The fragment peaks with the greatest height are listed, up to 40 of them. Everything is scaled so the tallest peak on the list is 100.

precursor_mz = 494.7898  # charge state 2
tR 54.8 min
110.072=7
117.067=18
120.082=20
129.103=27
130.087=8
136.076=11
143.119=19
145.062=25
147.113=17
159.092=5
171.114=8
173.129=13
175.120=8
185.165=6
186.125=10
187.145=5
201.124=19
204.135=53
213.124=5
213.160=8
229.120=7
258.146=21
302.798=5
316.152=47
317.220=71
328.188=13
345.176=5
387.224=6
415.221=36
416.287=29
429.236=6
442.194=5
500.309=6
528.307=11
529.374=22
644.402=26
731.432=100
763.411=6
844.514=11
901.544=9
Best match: SGLSDIVLGK (99%)
Mods: none | Formula: C43H77N11O15 | Share of listed intensity explained: 87% | Cleavages seen: 9 of 9 | From protein: Epidermal growth factor receptor substrate 15-like 1 (Eps15l1, A0A8I6A726) | Residues: 46-55 | Species: Rattus norvegicus | Order not shown by the fragments: none
Annotated peaks:
- a2, 117.067
- y1-18, 129.103
- y1-17, 130.087
- internal GL-28, 143.119
- b2, 145.062
- y1, 147.113
- internal GL, 171.114
- internal LS-28, 173.129
- internal IV-28, 185.165
- y2-18, 186.125
- internal LS, 201.124
- y2, 204.135
- internal IV, 213.160
- internal DI, 229.120
- b3, 258.146
- internal LSD, 316.152
- y3, 317.220
- internal DIV, 328.188
- b4, 345.176
- internal SDIV, 415.221
- y4, 416.287
- internal LSDI, 429.236
- b5-18, 442.194
- y5, 529.374
- y6, 644.402
- y7, 731.432
- y8, 844.514
- y9, 901.544

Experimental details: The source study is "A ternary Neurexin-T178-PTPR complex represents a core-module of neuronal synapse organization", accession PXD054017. Species listed for the study: Mus musculus and Rattus norvegicus. Digestion of the proteins employed trypsin. Acquired with HCD fragmentation.